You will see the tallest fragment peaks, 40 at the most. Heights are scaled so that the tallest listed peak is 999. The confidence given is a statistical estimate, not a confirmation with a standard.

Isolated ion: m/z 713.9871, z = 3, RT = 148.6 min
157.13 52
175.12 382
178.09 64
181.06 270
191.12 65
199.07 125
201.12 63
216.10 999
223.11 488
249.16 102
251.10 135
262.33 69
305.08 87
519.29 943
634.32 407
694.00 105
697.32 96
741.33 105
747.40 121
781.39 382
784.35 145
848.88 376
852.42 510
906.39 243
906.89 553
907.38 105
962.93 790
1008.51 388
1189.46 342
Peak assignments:
mz,ion
175.12,y1 +R
519.29,y5
634.32,y6 +D
781.39,y7 +F
852.42,y8 +A
1008.51,y10 +GV
697.32,y13++ +FTD[+21.9819]
784.35,y15++ +SS
848.88,y16++ +E
906.39,y17++ +D
962.93,y18++ +I
216.10,b2 +SQ
1189.46,b11
199.07,b2-NH3
201.12,int(SI)
Putative IDs: {"SQIDESSFTDGVAFDGSSIR + a sodium ion in place of a proton (+21.982 Da) (site open)": "high"}

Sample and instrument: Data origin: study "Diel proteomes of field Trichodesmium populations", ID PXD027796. Conditions of this sample: organism: Trichodesmium; material: colonies of mixed morphology; setting: open ocean surface, subtropical Atlantic; extract: SDS protein extract, tryptic digest. Digestion was done with trypsin. Instrument for these spectra: Q Exactive HF.